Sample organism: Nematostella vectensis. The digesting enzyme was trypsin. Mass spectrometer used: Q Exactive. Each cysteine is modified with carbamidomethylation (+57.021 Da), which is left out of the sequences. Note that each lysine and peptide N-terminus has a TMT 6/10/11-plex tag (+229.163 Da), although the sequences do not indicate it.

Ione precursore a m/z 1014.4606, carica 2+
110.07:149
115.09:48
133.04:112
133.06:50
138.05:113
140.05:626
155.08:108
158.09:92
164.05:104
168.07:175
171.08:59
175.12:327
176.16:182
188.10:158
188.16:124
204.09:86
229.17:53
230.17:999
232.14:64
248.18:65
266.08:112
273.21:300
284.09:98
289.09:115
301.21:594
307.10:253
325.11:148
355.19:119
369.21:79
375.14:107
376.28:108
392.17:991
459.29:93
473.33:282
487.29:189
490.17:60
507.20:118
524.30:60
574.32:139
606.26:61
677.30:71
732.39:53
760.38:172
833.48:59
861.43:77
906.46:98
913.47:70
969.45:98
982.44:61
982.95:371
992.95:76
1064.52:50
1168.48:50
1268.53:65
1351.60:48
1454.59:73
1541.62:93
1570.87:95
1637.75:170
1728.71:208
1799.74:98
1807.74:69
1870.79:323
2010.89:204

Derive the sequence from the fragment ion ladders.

The neutral mass calculated from the precursor m/z 1014.4606 and charge 2+ is 2026.907 Da.

The y ions, taken from the C-terminus, build up from water plus a proton (19.018):
y1 175.12: +156.10 = R
y2 232.14: +57.02 = G
y3 392.17: +160.03 = C(+57.02)
y4 507.20: +115.03 = D
y5 606.26: +99.06 = V
y6 677.30: +71.04 = A
y(n) 1268.53: +591.23 = an unread stretch
y(n) 1454.59: +186.06 = a gap that may be W, or A + D, or E + G (this step gives no order)
y(n) 1541.62: +87.03 = S
Final y -> MH+: 486.29 = a gap that may be A + W, or R + T, after taking off the terminal +229.16 (this step gives no order)

b ladder (N-terminus first), start = proton (1.007):
b1 301.21: +300.20 = A with the terminal +229.16
b2 487.29: +186.08 = W
b3 574.32: +87.03 = S
b(n) 760.38: +186.06 = a gap that may be W, or A + D, or E + G (this step gives no order)
b(n) 861.43: +101.05 = T
b(n) 1351.60: +490.17 = an unread stretch

Sequence with mass gaps: AWS{186.06}T{490.17}AVDCGR.

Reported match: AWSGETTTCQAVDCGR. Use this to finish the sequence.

GE weighs 186.064, for the gap of 186.06.
TTC(cam)Q weighs 490.185, for the gap of 490.17.
Its calculated mass is 2026.904 Da, and the precursor gives 2026.907.

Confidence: secure, 99%
Fragment matches:
ion	m/z
immonium C(cam)	133.04
y1-NH3	158.09
y1	175.12
tag ion	230.17
y2	232.14
a1	273.21
b1	301.21
y3-NH3	375.14
y3	392.17
a2	459.29
b2	487.29
y4-NH3	490.17
y4	507.20
b3	574.32
y5	606.26
y6	677.30
a5	732.39
b5	760.38
b6	861.43
y11	1268.53
b10	1351.60
y13	1454.59
y14	1541.62